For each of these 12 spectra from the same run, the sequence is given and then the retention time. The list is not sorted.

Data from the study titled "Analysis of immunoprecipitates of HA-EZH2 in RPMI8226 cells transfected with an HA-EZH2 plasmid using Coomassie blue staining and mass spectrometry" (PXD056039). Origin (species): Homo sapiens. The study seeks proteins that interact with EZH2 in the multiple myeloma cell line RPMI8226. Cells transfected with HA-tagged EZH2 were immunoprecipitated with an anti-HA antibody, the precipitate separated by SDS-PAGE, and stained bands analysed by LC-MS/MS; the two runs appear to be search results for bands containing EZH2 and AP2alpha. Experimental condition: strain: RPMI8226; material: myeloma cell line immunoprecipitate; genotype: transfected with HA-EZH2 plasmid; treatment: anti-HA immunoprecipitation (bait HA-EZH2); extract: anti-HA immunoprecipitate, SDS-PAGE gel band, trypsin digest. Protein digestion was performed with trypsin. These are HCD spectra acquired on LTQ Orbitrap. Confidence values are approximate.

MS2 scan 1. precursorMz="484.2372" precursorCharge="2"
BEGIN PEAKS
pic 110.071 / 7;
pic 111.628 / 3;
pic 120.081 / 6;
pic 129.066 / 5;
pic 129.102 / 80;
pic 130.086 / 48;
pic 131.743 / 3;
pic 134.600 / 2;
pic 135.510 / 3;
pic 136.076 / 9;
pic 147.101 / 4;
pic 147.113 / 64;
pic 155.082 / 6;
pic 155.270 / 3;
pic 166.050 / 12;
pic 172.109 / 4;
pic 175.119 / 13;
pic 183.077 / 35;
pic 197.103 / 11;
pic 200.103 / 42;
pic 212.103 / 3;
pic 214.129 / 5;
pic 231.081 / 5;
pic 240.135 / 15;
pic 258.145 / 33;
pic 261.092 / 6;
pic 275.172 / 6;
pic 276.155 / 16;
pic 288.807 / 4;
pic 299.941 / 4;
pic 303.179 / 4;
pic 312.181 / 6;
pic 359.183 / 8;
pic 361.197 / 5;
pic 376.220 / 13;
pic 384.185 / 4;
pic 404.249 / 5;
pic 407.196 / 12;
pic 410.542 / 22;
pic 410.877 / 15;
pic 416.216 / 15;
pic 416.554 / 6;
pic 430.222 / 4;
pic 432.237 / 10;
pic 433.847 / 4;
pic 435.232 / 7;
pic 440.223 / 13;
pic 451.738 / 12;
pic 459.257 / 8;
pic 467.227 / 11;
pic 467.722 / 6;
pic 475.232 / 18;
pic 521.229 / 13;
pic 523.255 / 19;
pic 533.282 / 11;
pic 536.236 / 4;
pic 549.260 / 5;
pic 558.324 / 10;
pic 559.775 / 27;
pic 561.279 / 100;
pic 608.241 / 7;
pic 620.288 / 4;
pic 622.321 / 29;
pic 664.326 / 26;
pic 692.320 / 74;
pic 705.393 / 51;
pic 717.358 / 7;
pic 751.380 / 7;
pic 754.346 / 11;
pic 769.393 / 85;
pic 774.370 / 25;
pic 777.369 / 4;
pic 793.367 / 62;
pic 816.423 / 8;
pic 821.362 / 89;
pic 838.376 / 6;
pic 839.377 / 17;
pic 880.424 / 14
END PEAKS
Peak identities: y1 = 147.113; y2 = 276.155; y3 = 407.196; y4 = 536.236; y6 = 754.346; b2 = 214.129; b3 = 361.197; b4 = 432.237; b5 = 561.279; b6 = 692.320; b7 = 821.362; y1-H2O = 129.102; y1-NH3 = 130.086; y2-H2O = 258.145; b2-NH3 = 197.103; a5 = 533.282; a6 = 664.326; a7 = 793.367; prec-H2O(2+) = 475.232; immonium F = 120.081
Possible identities:
1) GRFAEMEK: almost certain
Elution time: 12.5 minutes

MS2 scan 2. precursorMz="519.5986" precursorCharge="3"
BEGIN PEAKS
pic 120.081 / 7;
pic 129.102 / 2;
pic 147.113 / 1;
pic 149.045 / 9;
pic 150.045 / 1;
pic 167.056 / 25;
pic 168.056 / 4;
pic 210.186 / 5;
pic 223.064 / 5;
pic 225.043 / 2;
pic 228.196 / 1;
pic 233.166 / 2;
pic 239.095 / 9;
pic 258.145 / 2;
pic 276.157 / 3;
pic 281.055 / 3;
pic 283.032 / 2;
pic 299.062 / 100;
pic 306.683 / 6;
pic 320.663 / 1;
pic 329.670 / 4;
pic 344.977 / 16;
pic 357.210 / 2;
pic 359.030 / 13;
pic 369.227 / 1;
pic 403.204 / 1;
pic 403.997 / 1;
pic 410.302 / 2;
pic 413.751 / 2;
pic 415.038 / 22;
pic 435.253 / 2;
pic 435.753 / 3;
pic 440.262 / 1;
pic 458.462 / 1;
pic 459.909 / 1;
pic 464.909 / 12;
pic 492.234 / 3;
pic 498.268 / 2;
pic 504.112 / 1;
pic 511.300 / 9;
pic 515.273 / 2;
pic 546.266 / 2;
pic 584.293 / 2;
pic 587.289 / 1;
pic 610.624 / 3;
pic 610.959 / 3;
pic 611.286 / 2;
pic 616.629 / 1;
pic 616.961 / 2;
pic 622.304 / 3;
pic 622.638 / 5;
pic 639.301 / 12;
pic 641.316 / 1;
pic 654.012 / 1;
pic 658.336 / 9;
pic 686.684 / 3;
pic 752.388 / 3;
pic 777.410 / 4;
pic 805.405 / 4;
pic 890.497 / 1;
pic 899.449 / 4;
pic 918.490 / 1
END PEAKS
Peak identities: y1 = 147.113; y2 = 276.157; y4 = 492.234; y5 = 639.301; y6 = 752.388; y7 = 899.449; b4 = 440.262; b5 = 511.300; b6 = 658.336; b6(2+) = 329.670; b7 = 805.405; b7(2+) = 403.204; b8 = 918.490; b11(2+) = 641.316; y1-H2O = 129.102; y2-H2O = 258.145; b6-H2O(2+) = 320.663; a7 = 777.410; a8 = 890.497; prec-CH4SO(3+) = 498.268; immonium F = 120.081
Possible identities:
1) RPVSAM[+15.9949]FIFSEEK: almost certain
Elution time: 51.3 minutes

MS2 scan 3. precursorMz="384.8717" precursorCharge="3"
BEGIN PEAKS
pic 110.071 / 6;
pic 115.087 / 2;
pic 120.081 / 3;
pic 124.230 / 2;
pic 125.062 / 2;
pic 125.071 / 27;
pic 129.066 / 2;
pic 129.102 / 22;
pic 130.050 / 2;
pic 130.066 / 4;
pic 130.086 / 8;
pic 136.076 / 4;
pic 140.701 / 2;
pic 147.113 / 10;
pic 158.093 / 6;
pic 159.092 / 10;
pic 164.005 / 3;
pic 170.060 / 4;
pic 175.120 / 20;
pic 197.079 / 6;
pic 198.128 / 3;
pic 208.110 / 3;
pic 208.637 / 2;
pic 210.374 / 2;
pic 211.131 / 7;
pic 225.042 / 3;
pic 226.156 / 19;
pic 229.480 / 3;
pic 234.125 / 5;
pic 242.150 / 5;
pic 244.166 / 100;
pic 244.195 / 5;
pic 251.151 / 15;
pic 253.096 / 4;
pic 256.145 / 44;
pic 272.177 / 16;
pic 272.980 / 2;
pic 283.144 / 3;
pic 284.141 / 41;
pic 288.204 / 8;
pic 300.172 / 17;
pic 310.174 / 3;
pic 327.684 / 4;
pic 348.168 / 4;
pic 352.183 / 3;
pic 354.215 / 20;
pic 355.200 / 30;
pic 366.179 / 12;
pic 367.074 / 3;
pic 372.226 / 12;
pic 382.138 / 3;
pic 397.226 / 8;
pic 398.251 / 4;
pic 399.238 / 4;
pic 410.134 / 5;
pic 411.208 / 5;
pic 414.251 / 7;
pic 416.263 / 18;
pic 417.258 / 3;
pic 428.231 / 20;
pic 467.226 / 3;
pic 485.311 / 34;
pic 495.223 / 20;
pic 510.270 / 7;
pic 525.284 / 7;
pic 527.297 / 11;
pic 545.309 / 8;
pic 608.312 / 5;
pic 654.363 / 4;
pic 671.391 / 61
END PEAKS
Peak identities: y1 = 175.120; y2 = 288.204; y3 = 416.263; y3(2+) = 208.637; y4 = 545.309; b2 = 251.151; b3 = 366.179; b4 = 495.223; b5 = 608.312; y1-NH3 = 158.093; y3-H2O = 398.251; y3-NH3 = 399.238; y4-H2O = 527.297; b3-H2O = 348.168; a4 = 467.226; immonium H = 110.071
Possible identities:
1) LHDELEQIR: almost certain
Elution time: 23.4 minutes

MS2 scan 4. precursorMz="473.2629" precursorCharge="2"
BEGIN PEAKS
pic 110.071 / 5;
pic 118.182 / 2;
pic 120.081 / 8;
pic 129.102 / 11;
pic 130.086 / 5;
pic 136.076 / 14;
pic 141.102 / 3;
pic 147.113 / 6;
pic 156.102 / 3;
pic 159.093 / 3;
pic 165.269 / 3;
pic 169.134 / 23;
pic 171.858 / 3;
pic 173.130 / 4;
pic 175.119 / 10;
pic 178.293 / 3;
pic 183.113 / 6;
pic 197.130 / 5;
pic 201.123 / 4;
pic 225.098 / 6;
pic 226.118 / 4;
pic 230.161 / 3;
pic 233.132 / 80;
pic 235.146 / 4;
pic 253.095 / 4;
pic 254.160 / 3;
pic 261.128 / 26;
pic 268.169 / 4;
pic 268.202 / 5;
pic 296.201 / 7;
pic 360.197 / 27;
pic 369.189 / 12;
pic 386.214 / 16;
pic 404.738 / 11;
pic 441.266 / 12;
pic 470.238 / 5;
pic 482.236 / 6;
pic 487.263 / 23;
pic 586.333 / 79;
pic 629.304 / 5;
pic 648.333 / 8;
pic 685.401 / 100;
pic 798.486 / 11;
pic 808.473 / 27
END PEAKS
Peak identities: y1 = 175.119; y3 = 386.214; y4 = 487.263; y5 = 586.333; y6 = 685.401; y7 = 798.486; b2 = 261.128; b3 = 360.197; y3-NH3 = 369.189; y4-NH3 = 470.238; b2-CH4SO = 197.130; a2 = 233.132; prec-CH4SO(2+) = 441.266; internal VT-CO = 173.130; internal VT-H2O = 183.113; internal VT = 201.123
Possible identities:
1) M[+15.9949]IVVTPNR: almost certain
Elution time: 16.0 minutes

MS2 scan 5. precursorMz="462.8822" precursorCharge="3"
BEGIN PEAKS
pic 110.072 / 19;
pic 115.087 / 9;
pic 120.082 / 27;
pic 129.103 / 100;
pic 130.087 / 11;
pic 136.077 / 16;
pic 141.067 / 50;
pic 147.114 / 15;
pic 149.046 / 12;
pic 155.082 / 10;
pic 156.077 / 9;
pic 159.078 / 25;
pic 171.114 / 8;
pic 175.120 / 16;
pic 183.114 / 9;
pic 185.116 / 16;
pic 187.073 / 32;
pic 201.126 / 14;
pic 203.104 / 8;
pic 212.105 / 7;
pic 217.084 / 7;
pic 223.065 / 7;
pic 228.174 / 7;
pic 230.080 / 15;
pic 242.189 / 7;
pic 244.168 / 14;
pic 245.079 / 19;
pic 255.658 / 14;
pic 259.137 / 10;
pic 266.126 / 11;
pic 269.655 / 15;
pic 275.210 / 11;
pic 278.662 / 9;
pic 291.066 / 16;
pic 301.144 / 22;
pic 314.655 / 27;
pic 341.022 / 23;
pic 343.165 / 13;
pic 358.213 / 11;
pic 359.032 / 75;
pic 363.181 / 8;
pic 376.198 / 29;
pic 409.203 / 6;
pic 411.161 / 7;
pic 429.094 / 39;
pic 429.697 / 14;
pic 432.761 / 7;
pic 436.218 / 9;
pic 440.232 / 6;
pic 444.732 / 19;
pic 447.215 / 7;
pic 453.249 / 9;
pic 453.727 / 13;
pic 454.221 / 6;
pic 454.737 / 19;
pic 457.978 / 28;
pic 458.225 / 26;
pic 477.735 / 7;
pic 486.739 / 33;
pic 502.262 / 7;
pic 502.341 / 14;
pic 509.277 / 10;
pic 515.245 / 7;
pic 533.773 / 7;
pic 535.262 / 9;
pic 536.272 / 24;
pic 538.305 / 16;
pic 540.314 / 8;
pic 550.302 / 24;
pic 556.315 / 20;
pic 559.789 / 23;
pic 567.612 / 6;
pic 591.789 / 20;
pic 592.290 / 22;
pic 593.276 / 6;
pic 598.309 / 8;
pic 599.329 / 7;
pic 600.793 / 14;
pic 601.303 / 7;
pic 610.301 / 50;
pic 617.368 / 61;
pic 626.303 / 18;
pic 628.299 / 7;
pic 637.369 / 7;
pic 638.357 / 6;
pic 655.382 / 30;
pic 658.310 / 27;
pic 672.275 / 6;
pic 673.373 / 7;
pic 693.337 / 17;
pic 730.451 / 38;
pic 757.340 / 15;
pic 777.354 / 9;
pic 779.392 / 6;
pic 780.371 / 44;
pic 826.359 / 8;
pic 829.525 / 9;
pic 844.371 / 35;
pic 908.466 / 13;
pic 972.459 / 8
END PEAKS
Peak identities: y1 = 175.120; y3 = 376.198; y5 = 610.301; y6 = 757.340; y7 = 844.371; y8 = 972.459; y8(2+) = 486.739; y9(2+) = 536.272; y10(2+) = 600.793; y11(2+) = 658.310; b2 = 187.073; b7 = 777.354; y5-H2O = 592.290; y5-NH3 = 593.276; y6-CH4SO = 693.337; y7-CH4SO = 780.371; y7-H2O = 826.359; y8-CH4SO = 908.466; y8-CH4SO(2+) = 454.737; y8-H2O(2+) = 477.735; y10-H2O(2+) = 591.789; a2 = 159.078; immonium F = 120.082
Possible identities:
1) ADEVKSM[+15.9949]FSSNR: almost certain
Elution time: 10.8 minutes

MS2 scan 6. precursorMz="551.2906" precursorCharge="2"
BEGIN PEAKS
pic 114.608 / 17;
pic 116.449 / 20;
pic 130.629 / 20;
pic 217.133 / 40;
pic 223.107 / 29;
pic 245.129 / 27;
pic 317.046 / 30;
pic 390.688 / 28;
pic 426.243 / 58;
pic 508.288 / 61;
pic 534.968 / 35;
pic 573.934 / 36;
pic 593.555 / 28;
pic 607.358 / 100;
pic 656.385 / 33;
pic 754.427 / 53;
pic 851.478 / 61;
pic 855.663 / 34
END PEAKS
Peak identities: y4 = 508.288; y5 = 607.358; y6 = 754.427; y7 = 851.478; y7(2+) = 426.243; a2 = 223.107; internal PF-CO = 217.133; internal PF = 245.129
Possible identities:
1) YSPFVVSFR: almost certain
Elution time: 77.8 minutes

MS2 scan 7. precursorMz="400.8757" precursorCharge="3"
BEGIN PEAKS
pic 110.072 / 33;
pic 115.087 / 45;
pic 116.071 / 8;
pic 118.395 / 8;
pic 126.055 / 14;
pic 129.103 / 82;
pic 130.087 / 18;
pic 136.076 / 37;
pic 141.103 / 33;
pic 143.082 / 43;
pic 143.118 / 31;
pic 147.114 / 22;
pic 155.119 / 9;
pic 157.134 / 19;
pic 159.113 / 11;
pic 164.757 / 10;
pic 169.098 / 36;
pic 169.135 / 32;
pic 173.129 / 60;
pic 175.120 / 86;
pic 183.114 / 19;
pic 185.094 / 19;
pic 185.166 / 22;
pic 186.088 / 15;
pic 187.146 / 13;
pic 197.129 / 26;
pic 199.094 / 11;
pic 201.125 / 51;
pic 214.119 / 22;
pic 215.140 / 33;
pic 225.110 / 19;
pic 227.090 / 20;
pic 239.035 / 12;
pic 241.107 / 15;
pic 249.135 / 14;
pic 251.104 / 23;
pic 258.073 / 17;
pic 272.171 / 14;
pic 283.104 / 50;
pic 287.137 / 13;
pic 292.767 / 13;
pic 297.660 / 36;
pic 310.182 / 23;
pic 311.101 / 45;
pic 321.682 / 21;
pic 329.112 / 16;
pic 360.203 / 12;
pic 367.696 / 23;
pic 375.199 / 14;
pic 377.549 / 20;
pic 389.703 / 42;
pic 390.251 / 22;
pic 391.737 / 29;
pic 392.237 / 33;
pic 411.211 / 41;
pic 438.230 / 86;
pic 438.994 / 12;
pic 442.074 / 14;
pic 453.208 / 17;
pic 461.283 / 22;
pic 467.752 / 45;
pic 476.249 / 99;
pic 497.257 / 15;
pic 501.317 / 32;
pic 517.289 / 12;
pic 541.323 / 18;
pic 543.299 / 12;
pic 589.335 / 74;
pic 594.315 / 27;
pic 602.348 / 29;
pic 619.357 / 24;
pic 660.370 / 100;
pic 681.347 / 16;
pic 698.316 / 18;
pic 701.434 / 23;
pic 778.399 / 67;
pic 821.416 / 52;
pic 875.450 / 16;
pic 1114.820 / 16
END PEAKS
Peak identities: y1 = 175.120; y3 = 360.203; y4 = 497.257; y4(2+) = 249.135; y5 = 594.315; y5(2+) = 297.660; y6 = 681.347; y7 = 778.399; y7(2+) = 389.703; y8 = 875.450; y8(2+) = 438.230; a2 = 201.125; internal PPPSP = 476.249; immonium H = 110.072
Possible identities:
1) LDPPPSPHANR: almost certain
Elution time: 11.1 minutes

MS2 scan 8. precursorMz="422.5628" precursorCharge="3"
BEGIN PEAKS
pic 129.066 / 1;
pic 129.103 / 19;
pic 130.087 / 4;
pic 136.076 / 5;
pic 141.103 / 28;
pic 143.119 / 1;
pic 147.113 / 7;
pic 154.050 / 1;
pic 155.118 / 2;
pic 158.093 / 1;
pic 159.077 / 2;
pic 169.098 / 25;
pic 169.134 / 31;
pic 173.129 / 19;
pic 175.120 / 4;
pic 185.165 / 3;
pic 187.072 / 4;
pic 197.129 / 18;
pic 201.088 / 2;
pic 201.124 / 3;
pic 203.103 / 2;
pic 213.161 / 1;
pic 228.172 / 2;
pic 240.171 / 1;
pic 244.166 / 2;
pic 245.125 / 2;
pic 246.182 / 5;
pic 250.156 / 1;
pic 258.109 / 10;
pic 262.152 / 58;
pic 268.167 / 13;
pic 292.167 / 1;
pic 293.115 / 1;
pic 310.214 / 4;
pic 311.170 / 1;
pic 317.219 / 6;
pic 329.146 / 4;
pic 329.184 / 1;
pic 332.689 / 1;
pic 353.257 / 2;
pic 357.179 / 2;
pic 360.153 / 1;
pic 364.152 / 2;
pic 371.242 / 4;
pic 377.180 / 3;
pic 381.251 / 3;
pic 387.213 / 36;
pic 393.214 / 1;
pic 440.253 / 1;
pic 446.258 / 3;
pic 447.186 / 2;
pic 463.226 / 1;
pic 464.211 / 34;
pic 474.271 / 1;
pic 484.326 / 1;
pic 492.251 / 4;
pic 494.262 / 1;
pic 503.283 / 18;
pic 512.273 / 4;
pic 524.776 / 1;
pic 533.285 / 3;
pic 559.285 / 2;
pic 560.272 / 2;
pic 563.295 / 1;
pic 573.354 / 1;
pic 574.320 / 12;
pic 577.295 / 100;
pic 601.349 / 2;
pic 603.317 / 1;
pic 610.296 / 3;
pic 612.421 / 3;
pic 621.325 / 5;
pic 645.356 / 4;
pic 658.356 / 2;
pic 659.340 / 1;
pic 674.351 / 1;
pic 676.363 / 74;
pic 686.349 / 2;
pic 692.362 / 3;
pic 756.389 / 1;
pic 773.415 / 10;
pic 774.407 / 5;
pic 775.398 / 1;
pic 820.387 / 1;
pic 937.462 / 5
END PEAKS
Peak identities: y1 = 147.113; y2 = 246.182; y3 = 317.219; y4 = 446.258; y5 = 503.283; y6 = 574.320; y7 = 645.356; y8 = 774.407; y9 = 937.462; y10(2+) = 533.285; b2 = 201.124; b5 = 621.325; b5(2+) = 311.170; b6 = 692.362; y1-H2O = 129.103; y1-NH3 = 130.087; y2-H2O = 228.172; y8-H2O = 756.389; y10-NH3(2+) = 524.776; b4-H2O = 474.271; b5-H2O = 603.317; b6-H2O = 674.351; a2 = 173.129; immonium Y = 136.076
Possible identities:
1) TVKYEAAGEAVK: almost certain
Elution time: 12.9 minutes

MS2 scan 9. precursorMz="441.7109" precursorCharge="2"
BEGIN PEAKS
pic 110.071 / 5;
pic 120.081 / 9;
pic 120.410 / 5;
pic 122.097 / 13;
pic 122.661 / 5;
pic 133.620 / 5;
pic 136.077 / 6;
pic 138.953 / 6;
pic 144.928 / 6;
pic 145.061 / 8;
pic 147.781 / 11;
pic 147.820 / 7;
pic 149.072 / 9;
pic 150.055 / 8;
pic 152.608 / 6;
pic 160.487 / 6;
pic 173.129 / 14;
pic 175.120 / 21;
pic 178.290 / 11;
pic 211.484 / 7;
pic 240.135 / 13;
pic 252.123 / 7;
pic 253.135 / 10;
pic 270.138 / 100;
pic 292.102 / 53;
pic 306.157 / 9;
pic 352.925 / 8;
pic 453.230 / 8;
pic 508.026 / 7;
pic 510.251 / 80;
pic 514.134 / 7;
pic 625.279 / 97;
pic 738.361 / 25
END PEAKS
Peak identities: y1 = 175.120; y2 = 306.157; y3 = 453.230; y4 = 510.251; y5 = 625.279; y6 = 738.361; b2 = 145.061; b3-H2O = 240.135; immonium F = 120.081
Possible identities:
1) GSLDGFMR: almost certain
Elution time: 45.4 minutes

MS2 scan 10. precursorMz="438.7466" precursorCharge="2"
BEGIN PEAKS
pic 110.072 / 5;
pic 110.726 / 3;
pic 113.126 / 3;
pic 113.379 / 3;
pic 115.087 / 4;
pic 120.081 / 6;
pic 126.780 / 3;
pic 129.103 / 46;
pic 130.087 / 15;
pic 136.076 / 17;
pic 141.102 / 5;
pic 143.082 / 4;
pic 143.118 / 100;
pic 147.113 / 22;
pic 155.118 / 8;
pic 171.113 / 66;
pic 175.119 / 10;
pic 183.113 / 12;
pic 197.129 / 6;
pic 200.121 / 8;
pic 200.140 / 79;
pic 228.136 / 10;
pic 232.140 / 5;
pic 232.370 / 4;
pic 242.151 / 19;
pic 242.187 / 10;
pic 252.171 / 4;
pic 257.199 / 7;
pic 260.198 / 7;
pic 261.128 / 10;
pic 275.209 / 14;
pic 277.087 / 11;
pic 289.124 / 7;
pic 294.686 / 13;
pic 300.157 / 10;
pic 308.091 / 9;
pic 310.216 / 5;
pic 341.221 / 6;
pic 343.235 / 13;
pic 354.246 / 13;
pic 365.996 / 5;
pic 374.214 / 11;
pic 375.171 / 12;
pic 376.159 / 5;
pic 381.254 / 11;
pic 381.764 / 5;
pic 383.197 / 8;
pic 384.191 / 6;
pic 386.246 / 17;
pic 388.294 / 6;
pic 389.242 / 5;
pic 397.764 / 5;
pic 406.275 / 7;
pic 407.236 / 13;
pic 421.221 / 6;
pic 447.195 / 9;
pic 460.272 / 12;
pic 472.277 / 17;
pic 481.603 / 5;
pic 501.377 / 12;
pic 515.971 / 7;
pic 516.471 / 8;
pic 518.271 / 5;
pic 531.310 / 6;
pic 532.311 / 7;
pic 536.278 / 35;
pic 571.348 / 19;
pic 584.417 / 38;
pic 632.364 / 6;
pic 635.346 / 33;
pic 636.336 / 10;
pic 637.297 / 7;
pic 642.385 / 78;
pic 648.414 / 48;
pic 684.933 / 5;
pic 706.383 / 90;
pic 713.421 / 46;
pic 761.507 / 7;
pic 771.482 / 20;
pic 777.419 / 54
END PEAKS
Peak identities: y1 = 147.113; y2 = 260.198; y3 = 407.236; y4 = 536.278; y5 = 635.346; y6 = 706.383; y7 = 777.419; b2 = 171.113; b3 = 242.151; b4 = 341.221; y1-H2O = 129.103; y1-NH3 = 130.087; y2-H2O = 242.187; y3-CH4SO = 343.235; y4-CH4SO = 472.277; y4-H2O = 518.271; y5-CH4SO = 571.348; y6-CH4SO = 642.385; y7-CH4SO = 713.421; a2 = 143.118; internal AVE = 300.157; internal AVEM[+15.9949] = 447.195
Possible identities:
1) VAAVEM[+15.9949]LK: almost certain
Elution time: 16.6 minutes

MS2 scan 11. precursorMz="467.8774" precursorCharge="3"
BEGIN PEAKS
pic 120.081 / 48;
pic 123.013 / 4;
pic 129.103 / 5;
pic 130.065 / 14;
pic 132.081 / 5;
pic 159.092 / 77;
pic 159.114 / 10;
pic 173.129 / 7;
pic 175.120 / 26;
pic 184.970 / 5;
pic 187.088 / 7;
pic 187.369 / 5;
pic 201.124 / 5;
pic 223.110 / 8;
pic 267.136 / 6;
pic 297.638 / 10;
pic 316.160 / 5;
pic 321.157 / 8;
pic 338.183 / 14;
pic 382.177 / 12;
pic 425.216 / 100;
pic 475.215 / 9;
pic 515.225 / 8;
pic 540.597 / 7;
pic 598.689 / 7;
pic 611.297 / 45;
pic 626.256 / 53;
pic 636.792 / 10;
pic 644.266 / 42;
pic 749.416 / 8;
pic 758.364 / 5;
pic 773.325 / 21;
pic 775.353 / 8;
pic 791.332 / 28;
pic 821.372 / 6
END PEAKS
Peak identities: y1 = 175.120; y2 = 338.183; y3 = 425.216; y4 = 611.297; y5 = 758.364; y9(2+) = 636.792; b5 = 644.266; b6 = 791.332; y2-NH3 = 321.157; y4-NH3(2+) = 297.638; b5-H2O = 626.256; b6-H2O = 773.325; internal NRED = 515.225; immonium F = 120.081; immonium W = 159.092
Possible identities:
1) ENREDFWSYR: almost certain
Elution time: 47.6 minutes

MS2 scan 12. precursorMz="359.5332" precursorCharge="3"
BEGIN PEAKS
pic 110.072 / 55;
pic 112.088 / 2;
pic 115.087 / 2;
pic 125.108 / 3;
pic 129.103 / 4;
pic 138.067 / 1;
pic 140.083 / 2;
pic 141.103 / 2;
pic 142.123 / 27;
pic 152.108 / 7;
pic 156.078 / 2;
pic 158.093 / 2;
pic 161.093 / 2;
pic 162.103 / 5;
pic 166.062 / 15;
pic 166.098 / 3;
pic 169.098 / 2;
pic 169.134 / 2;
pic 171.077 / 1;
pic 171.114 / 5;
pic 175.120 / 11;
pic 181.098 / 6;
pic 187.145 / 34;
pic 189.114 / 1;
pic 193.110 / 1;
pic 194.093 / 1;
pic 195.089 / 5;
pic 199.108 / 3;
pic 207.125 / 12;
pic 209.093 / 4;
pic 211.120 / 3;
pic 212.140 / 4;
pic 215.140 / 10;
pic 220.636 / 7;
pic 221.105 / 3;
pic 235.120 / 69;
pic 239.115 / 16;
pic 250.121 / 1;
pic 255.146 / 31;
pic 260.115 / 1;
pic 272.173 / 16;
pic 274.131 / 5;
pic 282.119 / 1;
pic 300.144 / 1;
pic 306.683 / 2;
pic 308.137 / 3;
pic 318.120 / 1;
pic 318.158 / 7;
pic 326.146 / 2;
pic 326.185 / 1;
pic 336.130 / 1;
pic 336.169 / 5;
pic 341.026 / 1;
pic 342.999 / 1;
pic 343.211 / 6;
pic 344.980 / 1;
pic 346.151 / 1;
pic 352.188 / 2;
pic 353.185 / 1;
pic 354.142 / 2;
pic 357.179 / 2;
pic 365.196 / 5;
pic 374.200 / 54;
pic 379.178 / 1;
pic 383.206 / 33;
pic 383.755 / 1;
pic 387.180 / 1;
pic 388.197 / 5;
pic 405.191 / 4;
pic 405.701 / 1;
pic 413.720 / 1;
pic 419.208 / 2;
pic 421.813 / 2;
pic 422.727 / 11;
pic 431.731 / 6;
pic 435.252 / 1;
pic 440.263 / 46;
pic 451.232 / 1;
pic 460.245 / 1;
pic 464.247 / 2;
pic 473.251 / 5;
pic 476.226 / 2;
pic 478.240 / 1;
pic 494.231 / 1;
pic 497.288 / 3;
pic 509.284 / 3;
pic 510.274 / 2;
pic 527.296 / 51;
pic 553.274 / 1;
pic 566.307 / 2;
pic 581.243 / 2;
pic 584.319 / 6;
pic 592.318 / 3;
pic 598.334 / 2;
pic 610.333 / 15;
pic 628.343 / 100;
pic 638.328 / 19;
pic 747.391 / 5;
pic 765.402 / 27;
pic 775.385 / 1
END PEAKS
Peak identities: y1 = 175.120; y2 = 272.173; y3 = 343.211; y4 = 440.263; y4(2+) = 220.636; y5 = 527.296; y6 = 628.343; y7 = 765.402; y7(2+) = 383.206; y8(2+) = 431.731; b2 = 215.140; y1-NH3 = 158.093; y2-NH3 = 255.146; y3-NH3 = 326.185; y5-H2O = 509.284; y5-NH3 = 510.274; y6-H2O = 610.333; y7-H2O = 747.391; y7-H2O(2+) = 374.200; y8-H2O(2+) = 422.727; y9-H2O(2+) = 473.251; a2 = 187.145; internal PA-CO = 141.103; internal PA = 169.098; internal TP-CO = 171.114; internal TP-H2O = 181.098; internal TP = 199.108; internal PH-CO = 207.125; internal HT-CO = 211.120; internal HT-H2O = 221.105; internal PH = 235.120; internal HT = 239.115; internal HTS-H2O = 308.137; internal TPH-H2O = 318.158; internal HTS = 326.146; internal TPH = 336.169; internal SPAP = 353.185; internal TSPA = 357.179; immonium H = 110.072; immonium R-NH3 = 112.088
Possible identities:
1) ITPHTSPAPR: almost certain
Elution time: 9.4 minutes